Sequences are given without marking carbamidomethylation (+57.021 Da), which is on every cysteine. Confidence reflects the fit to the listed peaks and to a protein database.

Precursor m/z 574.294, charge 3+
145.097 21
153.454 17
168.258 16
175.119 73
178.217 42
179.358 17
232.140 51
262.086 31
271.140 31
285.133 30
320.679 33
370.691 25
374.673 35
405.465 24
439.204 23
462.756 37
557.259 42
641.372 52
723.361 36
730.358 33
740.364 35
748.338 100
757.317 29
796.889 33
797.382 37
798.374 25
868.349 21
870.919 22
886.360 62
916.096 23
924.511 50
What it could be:
  KMQQSGHPWSGPKPR, leaning, 70%
Peak identities: 175.119 [y1] | 439.204 [b8-17^2+] | 462.756 [y8^2+] | 641.372 [y6] | 796.889 [y14^2+] | 797.382 [b7] | 924.511 [y8]

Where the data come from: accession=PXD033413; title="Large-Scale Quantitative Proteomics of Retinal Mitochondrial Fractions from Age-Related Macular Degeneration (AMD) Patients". The material is from Homo sapiens. Cleavage enzyme: trypsin. Acquisition was done on Orbitrap Fusion Lumos.